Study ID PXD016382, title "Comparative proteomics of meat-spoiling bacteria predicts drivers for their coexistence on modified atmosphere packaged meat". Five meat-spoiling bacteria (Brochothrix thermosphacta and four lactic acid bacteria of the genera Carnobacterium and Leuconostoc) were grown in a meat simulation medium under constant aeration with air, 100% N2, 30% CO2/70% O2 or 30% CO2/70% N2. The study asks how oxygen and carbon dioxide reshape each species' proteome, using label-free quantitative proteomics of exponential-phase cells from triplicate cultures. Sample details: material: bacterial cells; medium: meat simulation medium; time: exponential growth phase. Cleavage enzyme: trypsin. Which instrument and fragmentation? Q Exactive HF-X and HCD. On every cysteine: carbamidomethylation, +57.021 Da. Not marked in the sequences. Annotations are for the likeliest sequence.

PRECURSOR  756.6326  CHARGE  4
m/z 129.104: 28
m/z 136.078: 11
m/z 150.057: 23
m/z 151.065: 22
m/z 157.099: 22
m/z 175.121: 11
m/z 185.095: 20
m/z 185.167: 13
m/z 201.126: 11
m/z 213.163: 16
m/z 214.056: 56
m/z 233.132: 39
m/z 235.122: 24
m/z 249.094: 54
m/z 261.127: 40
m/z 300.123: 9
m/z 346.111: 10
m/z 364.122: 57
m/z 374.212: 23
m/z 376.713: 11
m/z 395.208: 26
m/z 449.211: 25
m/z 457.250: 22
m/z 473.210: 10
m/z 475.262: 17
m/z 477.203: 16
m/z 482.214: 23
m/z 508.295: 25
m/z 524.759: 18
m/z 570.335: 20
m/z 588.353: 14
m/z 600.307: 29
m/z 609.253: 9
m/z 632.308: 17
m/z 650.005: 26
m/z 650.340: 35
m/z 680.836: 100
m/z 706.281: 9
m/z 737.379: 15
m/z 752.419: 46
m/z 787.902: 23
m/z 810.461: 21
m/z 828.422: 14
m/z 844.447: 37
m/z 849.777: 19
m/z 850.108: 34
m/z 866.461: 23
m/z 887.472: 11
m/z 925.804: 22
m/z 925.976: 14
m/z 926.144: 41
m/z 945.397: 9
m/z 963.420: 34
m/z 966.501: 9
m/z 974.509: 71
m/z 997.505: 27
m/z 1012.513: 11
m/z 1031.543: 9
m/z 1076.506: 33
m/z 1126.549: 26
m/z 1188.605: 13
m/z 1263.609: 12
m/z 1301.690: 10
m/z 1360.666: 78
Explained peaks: 175.121 is y1, 395.208 is y3, 508.295 is y4, 752.419 is y6, 376.713 is y6++, 866.461 is y7, 997.505 is y8, 1126.549 is y9, 1263.609 is y10, 632.308 is y10++, 1360.666 is y11, 680.836 is y11++, 737.379 is y12++, 787.902 is y13++, 844.447 is y14++, 925.976 is y15++, 974.509 is y16++, 650.005 is y16+++, 849.777 is y22+++, 887.472 is y23+++, 925.804 is y24+++, 249.094 is b2, 364.122 is b3, 477.203 is b4, 706.281 is b7, 963.420 is b9, 482.214 is b9++, 1076.506 is b10, 185.095 is b2-CH4SO, 300.123 is b3-CH4SO, 346.111 is b3-H2O, 473.210 is b9-H2O++, 1012.513 is b10-CH4SO, 449.211 is a4, 233.132 is int. PY-CO, 235.122 is int. PH, 261.127 is int. PY, 374.212 is int. LPY, 475.262 is int. PYLT, 609.253 is int. PHEMN, 136.078 is imm(Y), 650.340 is y16+++ isotope, 850.108 is y22+++ isotope, 926.144 is y24+++ isotope
Best candidate: TM[Oxidation]DIGGDKELPYLTLPHEMNPFLGYR 99%
Mods: oxidation on M2
Calculated monoisotopic mass: 3022.4569 Da
Error: +14.7 ppm
Bond coverage: 19 of 25
Measured neutral mass: 3022.501 Da